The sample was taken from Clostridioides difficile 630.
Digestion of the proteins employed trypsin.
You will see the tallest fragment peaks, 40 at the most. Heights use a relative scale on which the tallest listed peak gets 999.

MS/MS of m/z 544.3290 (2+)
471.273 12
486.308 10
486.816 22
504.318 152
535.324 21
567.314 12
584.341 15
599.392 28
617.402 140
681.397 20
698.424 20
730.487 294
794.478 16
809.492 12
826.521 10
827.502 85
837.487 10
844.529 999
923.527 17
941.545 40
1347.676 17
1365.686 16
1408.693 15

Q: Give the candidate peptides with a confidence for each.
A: DKNILPLFK
Probability correct: 0.99

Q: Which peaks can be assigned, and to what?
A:
- 471.273: b8²⁺
- 486.308: y4-H2O
- 486.816: y8²⁺
- 504.318: y4
- 535.324: precursor-H2O²⁺
- 567.314: b5-NH3
- 584.341: b5
- 617.402: y5
- 681.397: b6
- 730.487: y6
- 794.478: b7
- 827.502: y7-NH3
- 844.529: y7
- 941.545: b8

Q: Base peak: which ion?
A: The peak at m/z 844.529 is y7: the last 7 residues (NILPLFK), charge 1+.

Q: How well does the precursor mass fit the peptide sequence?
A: Theory gives m/z 544.3291; the error is then -0.3 ppm.

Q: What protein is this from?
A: Stage V sporulation protein T (spoVT, Q180Z9), residues 116 to 124.

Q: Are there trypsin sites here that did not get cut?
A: n = 1; after K2.